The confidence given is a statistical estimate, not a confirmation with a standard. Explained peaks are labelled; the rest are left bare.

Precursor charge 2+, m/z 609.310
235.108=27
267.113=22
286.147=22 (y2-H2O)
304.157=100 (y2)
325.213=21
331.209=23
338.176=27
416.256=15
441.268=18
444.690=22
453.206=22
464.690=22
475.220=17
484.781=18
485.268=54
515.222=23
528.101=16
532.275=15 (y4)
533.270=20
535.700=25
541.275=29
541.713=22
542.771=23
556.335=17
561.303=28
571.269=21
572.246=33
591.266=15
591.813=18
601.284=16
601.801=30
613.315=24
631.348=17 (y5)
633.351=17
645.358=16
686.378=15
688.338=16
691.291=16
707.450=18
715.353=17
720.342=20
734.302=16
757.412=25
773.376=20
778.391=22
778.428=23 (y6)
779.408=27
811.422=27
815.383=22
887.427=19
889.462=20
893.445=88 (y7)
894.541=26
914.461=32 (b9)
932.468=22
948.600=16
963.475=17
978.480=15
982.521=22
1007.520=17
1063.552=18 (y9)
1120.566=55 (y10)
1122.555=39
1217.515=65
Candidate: PGGLDFVLDER [0.99]
Modifications: none
Calculated mass: 1216.6088 Da
Bond coverage: 7 of 10
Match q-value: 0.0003
From protein: ABC transporter, ATP-binding protein cydD (cydD, A0A0H3C5L2)
Protein positions: 462-472
Species: Caulobacter vibrioides
Neutral mass: 1216.605 Da
Stretches of unproven order: G3-L4, L8-D9, E10-R11

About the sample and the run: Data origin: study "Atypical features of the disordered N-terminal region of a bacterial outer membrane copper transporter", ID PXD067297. Species of origin: Caulobacter vibrioides NA1000. Protein cleavage by trypsin. MS used: timsTOF Pro.